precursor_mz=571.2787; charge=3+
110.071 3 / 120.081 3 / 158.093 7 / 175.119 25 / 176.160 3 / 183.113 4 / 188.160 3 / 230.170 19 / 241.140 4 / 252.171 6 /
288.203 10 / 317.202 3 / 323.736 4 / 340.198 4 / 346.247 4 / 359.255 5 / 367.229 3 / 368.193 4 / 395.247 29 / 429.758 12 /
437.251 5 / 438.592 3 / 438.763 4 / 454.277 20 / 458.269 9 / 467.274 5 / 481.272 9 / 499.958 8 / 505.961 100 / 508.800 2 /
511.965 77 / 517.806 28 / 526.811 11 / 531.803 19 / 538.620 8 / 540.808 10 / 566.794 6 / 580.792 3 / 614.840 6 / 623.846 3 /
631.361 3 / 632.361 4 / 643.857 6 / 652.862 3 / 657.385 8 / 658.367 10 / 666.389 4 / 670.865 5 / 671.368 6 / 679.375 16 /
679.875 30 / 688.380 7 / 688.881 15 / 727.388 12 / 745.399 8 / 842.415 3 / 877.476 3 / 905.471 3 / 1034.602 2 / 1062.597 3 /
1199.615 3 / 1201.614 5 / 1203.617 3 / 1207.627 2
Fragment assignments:
120.081  Imm-F
158.093  y1-NH3
175.119  y1
230.170  whole tag
288.203  y2
317.202  b1
395.247  b3++
429.758  b4-H3PO4++
454.277  y4-H3PO4
458.269  b5-H3PO4++
531.803  b6-H3PO4++
538.620  parent-H3PO4+++
580.792  b6++
658.367  y6-H3PO4
1062.597  b6-H3PO4
Candidate: (tmt)-SK(tmt)DS(ph)GFPS(ph)IR
Confidence: 0.95
Other contenders: nothing close
Mods: a TMT 6/10/11-plex tag on the N-terminus, a TMT 6/10/11-plex tag on K2, phosphorylation on S4 and phosphorylation on S8
Formula: C63[13C]8H118N16[15N]2O26P2
Theoretical neutral mass: 1710.8149 Da
Precursor error: -0.4 ppm
Matched intensity: 27%
Bonds covered: 5 of 9
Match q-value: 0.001
Protein match: Inner membrane complex protein 1g, putative (PF3D7_0525800, Q8I3K7)
Organism: Plasmodium falciparum
Measured neutral mass: 1710.814 Da
Order taken from the database: K2-D3, S4-F6, P7-S8

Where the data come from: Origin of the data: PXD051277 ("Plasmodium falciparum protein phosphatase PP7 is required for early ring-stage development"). In terms of species, the sample is from Plasmodium falciparum 3D7. The sample: strain: 3D7 DiCre PP7-HA:loxP; material: schizonts (saponin-lysed parasite pellet); medium: RPMI 1640 with Albumax II in human erythrocytes; extract: SMOAC phosphopeptide enrichment, basic reversed-phase fractionation; tmt channels: vehicle (DMSO) vs rapamycin-induced PP7 disruption, 5 each; fraction: fraction 4. Proteolysis: trypsin. For these measurements the instrument was Orbitrap Eclipse and fragmentation was done by HCD.